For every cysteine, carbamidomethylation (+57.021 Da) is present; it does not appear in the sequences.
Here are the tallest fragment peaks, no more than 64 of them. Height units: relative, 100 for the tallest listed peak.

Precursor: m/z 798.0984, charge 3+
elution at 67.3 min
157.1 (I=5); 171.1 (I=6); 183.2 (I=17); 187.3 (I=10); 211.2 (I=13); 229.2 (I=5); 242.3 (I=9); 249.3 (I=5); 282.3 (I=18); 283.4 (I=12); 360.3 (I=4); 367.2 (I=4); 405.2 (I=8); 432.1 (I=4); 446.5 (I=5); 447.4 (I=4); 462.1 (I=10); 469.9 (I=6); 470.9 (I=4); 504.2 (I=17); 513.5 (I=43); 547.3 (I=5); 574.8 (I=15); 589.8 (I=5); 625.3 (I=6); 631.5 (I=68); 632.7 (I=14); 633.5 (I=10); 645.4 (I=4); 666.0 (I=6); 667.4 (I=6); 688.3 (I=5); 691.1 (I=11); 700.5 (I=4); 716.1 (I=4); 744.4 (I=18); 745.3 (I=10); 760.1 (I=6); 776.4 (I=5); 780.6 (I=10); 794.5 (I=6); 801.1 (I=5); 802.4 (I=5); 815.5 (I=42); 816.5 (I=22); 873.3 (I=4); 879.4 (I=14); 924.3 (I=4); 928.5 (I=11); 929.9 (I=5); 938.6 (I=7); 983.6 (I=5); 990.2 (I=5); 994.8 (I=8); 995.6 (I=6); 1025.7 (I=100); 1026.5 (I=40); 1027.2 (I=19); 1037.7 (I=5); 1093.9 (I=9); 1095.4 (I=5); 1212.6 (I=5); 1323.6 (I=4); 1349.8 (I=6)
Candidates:
- GIAYVEFVDVSSVPLAIGLTGQR isolated at M+1: 0.85
Modified residues: none
Molecular formula: C109H175N27O33
Share of listed intensity explained: 56%
Backbone bonds with an ion: 11 of 22
Protein's organism: Homo sapiens
Measured neutral mass: 2391.273 Da (M+1 peak)
Residues the ladder does not order: G1-I2, E6-V8, D9-V13, G18-T20, G21-R23
Fragment annotation:
  157.1 y(1)-H2O
  171.1 b(2)
  242.3 b(3)
  360.3 y(3)
  405.2 b(4)
  504.2 b(5)
  513.5 y(10)(2+)
  631.5 y(6)
  632.7 y(6) iso1
  744.4 y(7)
  745.3 y(7) iso1
  815.5 y(8)
  816.5 y(8) iso1
  879.4 b(8)
  928.5 y(9)
  1025.7 y(10)
  1026.5 y(10) iso1

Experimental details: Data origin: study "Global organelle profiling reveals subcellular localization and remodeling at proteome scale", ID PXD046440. The study's record names Homo sapiens and Human coronavirus OC43. The study maps the subcellular location of human proteins by immuno-capture of organelles and subcellular structures from HEK293 cells carrying CRISPR-introduced endogenous tags, followed by mass spectrometry. It also profiles how protein localization changes after infection with coronavirus OC43. A centrifugation-based nuclear/organelle/cytosol fractionation complements the immunoprecipitations. Conditions of this sample: strain: HEK293; material: cells. Enzyme used for proteolysis: trypsin. Run on Orbitrap Fusion Lumos, fragmented with HCD. Fragments were measured at unit resolution, so match them within 0.5 m/z.